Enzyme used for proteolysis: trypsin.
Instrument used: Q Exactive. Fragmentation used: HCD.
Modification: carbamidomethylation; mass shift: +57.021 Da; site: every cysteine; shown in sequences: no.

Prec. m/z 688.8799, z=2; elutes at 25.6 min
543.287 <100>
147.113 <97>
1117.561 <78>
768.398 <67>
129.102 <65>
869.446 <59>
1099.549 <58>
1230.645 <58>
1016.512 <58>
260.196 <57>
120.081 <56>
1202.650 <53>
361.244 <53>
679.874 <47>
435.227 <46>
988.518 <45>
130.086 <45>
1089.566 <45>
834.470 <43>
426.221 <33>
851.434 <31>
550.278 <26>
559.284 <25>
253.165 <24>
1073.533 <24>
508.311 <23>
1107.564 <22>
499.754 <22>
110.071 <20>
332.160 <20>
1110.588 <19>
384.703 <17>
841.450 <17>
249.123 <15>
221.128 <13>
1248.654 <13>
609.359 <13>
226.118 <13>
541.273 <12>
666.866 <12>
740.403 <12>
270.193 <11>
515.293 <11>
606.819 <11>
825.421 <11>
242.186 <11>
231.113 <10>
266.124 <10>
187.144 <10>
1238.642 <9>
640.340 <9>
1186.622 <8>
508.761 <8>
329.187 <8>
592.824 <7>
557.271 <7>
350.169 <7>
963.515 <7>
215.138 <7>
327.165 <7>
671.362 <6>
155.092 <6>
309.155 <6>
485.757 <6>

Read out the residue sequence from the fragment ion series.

With m/z 688.8799 and charge 2+, the precursor has a neutral mass of 1375.745 Da.

The y ions, taken from the C-terminus, build up from water plus a proton (19.018):
y1 147.113: +128.095 = K
y2 260.196: +113.083 = L/I
y3 361.244: +101.048 = T
y4 508.311: +147.067 = F
y5 609.359: +101.048 = T
y7 834.470: +225.111 = possibly P + Q
y8 963.515: +129.045 = E
y10 1107.564: +144.049 = possibly G + S
Spacing between the final y ion and MH+: 269.19 = possibly L/I + R

Beginning at a proton (1.007), read the b ions from the N-terminus:
b2 270.193: +269.186 = possibly L/I + R
b 543.287: +273.094 = possibly S + W
b 640.340: +97.053 = P
b 768.398: +128.058 = Q
b 869.446: +101.048 = T
b 1016.512: +147.066 = F
b 1117.561: +101.049 = T
b 1230.645: +113.084 = L/I
MH+ minus water minus the last b ion: 128.10 = K

Putting the steps together: <gap 269.186><gap 144.049>EPQTFTLK. This is not a full sequence. L is written for L/I.

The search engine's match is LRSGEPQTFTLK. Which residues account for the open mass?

Gap 269.186 -> LR (269.185)
Gap 144.049 -> SG (144.053)
Its calculated mass is 1375.746 Da, and the precursor gives 1375.745.

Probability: 99%
Peak annotations: 120.081 [immonium F] | 129.102 [y1-H2O] | 130.086 [y1-NH3] | 147.113 [y1] | 187.144 [int TL-CO] | 215.138 [int TL] | 221.128 [int TF-CO] | 226.118 [int PQ] | 231.113 [int TF-H2O] | 242.186 [y2-H2O] | 249.123 [int TF] | 253.165 [b2-NH3] | 260.196 [y2] | 270.193 [b2] | 309.155 [int PQT-H2O] | 327.165 [int PQT] | 332.160 [int TFT-H2O] | 350.169 [int TFT] | 361.244 [y3] | 384.703 [b7^2+] | 426.221 [b8-H2O^2+] | 435.227 [b8^2+] | 499.754 [b9-H2O^2+] | 508.311 [y4] | 508.761 [b9^2+] | 515.293 [a5] | 543.287 [b5] | 550.278 [b10-H2O^2+] | 559.284 [b10^2+] | 606.819 [b11-H2O^2+] | 609.359 [y5] | 640.340 [b6] | 679.874 [precursor-H2O^2+] | 740.403 [a7] | 768.398 [b7] | 834.470 [y7] | 841.450 [a8] | 851.434 [b8-H2O] | 869.446 [b8] | 963.515 [y8] | 988.518 [a9] | 1016.512 [b9] | 1089.566 [a10] | 1099.549 [b10-H2O] | 1107.564 [y10] | 1117.561 [b10] | 1202.650 [a11] | 1230.645 [b11]